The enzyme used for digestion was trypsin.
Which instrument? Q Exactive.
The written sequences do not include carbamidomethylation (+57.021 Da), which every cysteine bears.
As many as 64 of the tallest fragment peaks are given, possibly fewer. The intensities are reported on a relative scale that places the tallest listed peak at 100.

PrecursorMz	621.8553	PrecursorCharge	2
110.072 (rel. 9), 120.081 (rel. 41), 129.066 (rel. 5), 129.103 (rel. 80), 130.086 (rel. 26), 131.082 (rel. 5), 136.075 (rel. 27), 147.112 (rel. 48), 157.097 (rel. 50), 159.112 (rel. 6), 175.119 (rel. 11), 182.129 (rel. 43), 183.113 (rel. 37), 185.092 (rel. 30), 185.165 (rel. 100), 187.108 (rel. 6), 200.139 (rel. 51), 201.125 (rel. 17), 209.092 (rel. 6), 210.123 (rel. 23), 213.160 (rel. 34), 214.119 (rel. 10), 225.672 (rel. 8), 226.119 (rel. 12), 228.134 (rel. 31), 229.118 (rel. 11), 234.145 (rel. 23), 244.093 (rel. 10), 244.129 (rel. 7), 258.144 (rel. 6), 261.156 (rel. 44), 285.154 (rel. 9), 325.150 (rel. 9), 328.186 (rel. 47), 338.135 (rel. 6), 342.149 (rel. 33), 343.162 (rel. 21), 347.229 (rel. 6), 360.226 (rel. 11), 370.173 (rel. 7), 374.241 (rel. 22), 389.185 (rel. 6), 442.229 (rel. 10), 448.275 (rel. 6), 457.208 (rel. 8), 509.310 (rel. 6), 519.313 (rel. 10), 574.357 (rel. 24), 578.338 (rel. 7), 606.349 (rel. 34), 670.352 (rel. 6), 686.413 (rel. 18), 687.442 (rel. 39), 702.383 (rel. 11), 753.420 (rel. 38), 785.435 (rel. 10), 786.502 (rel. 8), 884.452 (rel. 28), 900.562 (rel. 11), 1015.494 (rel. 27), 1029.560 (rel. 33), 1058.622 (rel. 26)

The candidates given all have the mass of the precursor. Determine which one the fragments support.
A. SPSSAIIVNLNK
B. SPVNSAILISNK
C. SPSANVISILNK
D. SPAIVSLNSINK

C, that is, SPSANVISILNK. Matching b and y ions: 6 for A, 7 for B, 12 for C and 6 for D.

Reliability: 99%
Marked peaks: y1-H2O 129.10, y1-NH3 130.09, y1 147.11, a2 157.10, b2 185.09, a3 244.13, y2 261.16, internal ANV 285.15, b4-H2O 325.15, b4 343.16, internal PSAN 370.17, y3 374.24, b5 457.21, y5 574.36, y11²⁺ 578.34, y6 687.44, y7 786.50, y8 900.56, y10 1058.62
Another precursor seems to contribute: QVMMFSATLSK/2 at m/z 621.81, with b2 228.13, y2 234.15, y3 347.23, y4 448.28, y5 519.31, y6 606.35, y7 753.42, y8 884.45, y9 1015.49